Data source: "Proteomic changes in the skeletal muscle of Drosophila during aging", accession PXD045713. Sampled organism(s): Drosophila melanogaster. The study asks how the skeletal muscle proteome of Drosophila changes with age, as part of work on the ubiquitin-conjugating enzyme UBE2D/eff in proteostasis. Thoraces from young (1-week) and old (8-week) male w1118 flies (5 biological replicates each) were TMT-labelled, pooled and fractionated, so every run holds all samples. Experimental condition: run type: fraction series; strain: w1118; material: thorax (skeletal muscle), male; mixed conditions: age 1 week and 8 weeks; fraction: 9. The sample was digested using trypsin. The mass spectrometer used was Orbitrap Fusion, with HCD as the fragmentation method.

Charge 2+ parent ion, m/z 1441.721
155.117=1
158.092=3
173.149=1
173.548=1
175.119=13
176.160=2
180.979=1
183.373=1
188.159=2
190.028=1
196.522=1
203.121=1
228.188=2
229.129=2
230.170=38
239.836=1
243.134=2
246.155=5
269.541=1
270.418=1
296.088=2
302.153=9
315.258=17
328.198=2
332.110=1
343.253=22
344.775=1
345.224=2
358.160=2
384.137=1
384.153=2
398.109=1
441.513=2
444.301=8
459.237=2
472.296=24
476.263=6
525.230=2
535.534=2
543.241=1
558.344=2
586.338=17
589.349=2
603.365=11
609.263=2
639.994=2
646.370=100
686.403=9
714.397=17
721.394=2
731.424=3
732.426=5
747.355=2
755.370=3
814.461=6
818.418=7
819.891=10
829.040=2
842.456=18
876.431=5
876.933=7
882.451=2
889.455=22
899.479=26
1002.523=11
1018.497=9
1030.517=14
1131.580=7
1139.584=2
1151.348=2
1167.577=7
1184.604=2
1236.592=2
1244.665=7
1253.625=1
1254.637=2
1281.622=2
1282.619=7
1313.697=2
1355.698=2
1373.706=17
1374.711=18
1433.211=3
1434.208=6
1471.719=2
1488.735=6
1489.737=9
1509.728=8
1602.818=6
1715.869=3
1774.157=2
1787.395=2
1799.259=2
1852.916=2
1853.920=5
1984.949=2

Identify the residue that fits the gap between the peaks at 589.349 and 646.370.
Peak-to-peak difference 57.021; matches glycine (G), residue mass 57.021.

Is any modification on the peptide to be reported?
Yes. Mods: a TMT 6/10/11-plex tag on the N-terminus.

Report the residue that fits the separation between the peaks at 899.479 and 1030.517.
gap=131.038; residue=methionine (M); residue mass=131.040

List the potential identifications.
[+229.1629]-IENQQGMHNLDEIIEAGDGIMVAR - 99%

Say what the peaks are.
y1-NH3 158.092
y1 175.119
y2-NH3 229.129
cleaved tag 230.170
int EI 243.134
y2 246.155
int GIM 302.153
a1 315.258
y3-NH3 328.198
b1 343.253
y3 345.224
int LDE 358.160
a2 444.301
y4-NH3 459.237
b2 472.296
y4 476.263
a3 558.344
b3 586.338
y5 589.349
y6 646.370
a4 686.403
b4 714.397
a5 814.461
y8 818.418
b12^2+ 819.891
b5 842.456
b13^2+ 876.431
b13^2+ isotope 876.933
b6-NH3 882.451
y9 889.455
b6 899.479
a7 1002.523
y10 1018.497
b7 1030.517
y11 1131.580
a8 1139.584
b8 1167.577
y12 1244.665
a9 1253.625
b9 1281.622
y13-H2O 1355.698
y13 1373.706
y13 isotope 1374.711
prec-NH3^2+ 1433.211
y14-NH3 1471.719
y14 1488.735
y14 isotope 1489.737
b11 1509.728
y16 1715.869
y17 1852.916

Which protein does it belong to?
Pyruvate kinase (Pyk, O62619), residues 274 to 297.

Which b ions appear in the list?
b1, b2, b3, b4, b5, b6, b7, b8, b9, b11, b12 and b13.